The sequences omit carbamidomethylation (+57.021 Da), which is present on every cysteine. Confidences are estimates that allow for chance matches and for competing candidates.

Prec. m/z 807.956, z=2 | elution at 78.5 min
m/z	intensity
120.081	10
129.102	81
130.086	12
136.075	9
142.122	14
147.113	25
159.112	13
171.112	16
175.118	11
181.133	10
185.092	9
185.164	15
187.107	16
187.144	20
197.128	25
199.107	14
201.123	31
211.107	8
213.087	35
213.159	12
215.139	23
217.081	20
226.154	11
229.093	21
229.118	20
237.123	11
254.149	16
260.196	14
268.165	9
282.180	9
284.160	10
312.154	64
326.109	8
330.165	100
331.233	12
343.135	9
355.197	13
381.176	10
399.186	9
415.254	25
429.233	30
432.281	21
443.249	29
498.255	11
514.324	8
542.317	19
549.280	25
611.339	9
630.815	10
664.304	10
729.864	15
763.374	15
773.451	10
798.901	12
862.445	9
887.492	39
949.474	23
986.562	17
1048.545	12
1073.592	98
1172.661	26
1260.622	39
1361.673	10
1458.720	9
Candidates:
- ITDLVSVNNNLTAIK (prob. 99%)
Bonds covered: 11 of 14
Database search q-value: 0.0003
Annotated peaks: {"y1": 147.113, "y2": 260.196, "y3": 331.233, "y4": 432.281, "y7": 773.451, "y8": 887.492, "y9": 986.562, "y10": 1073.592, "y11": 1172.661, "b2": 215.139, "b3": 330.165, "b4": 443.249, "b5": 542.317, "y1-H2O": 129.102, "y1-NH3": 130.086, "y4-NH3": 415.254, "b2-H2O": 197.128, "b3-H2O": 312.154, "b6-H2O": 611.339, "a2": 187.144, "a5": 514.324, "internal VS-CO": 159.112, "internal LV-CO": 185.164, "internal VS": 187.107, "internal DL-CO": 201.123, "internal LV": 213.159, "internal TD": 217.081, "internal NN": 229.093, "internal DL": 229.118, "internal NNN": 343.135, "internal TDLV": 429.233}

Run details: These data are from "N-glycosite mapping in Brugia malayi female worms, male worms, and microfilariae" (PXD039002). Sample: Brugia malayi. Conditions of this sample: material: microfilariae; time: microfilariae; treatment: PNGase F deglycosylation in 18O water; extract: total tryptic peptides (no enrichment). Protein cleavage by trypsin. Instrument: Q Exactive; fragmentation: HCD.